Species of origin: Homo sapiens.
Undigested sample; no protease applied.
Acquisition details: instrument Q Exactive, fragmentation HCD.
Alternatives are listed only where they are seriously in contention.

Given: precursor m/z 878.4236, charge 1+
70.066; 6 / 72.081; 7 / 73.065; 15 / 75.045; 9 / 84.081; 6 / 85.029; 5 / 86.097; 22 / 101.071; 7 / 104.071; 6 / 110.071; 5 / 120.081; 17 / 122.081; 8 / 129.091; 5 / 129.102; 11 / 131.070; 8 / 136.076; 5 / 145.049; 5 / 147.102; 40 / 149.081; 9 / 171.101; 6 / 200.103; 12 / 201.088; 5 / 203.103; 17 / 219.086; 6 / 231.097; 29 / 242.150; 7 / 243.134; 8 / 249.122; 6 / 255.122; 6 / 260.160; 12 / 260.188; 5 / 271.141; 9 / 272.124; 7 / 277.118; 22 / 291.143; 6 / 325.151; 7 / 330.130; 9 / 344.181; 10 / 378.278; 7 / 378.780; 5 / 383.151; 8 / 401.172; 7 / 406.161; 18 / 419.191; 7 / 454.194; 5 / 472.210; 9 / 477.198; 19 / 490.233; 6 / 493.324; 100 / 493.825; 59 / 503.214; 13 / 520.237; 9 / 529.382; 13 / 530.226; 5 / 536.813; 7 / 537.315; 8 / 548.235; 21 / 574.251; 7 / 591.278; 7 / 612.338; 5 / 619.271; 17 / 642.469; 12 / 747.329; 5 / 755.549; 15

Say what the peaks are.
86.097 imm(L/I) | 101.071 imm(Q) | 120.081 imm(F) | 242.150 y2-H2O | 249.122 a2 | 260.160 y2 | 271.141 internal-AAQ | 272.124 internal-EAA | 277.118 b2 | 330.130 internal-EEA | 406.161 b3 | 477.198 b4 | 520.237 a5 | 530.226 b5-H2O | 548.235 b5 | 591.278 a6 | 619.271 b6 | 747.329 b7

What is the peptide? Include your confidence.
FEEAAAQL, 99%

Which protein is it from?
General transcription factor 3C polypeptide 4 (GTF3C4, Q9UKN8), residues 518 to 525.